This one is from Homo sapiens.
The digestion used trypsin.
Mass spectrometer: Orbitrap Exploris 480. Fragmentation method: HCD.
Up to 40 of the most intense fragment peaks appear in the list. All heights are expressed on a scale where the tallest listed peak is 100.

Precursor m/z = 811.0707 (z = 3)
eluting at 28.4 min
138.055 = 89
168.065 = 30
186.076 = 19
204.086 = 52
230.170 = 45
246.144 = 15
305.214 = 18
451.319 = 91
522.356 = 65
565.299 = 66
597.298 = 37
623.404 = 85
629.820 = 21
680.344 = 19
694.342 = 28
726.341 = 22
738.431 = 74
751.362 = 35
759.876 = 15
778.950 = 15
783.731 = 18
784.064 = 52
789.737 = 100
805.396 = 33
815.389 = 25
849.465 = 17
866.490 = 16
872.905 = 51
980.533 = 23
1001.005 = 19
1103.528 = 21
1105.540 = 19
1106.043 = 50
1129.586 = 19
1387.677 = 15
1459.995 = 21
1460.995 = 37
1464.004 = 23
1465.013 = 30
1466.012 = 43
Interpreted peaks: 451.319 -> y1 | 522.356 -> y2 | 623.404 -> y3 | 738.431 -> y4 | 866.490 -> y5 | 980.533 -> y6 | 597.298 -> b7++ | 726.341 -> b9++ | 849.465 -> y5-NH3 | 1129.586 -> b7-CH4SO | 1387.677 -> b9-CH4SO | 789.737 -> precursor-CH4SO+++ | 805.396 -> precursor-NH3+++ | 305.214 -> intact tag
Proposed peptide: (tmtpro)-RQM(ox)VNEDEENQDTAK(tmtpro)
Conf.: high
Could also be: none in contention
PTMs: a TMTpro tag on the N-terminus, oxidation on M3 and a TMTpro tag on K15
Cleavages seen: 7 of 14
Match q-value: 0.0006
From protein: Nexilin (NEXN, Q0ZGT2)
Position in protein: 286-300
Species: Homo sapiens
Measured neutral mass: 2430.190 Da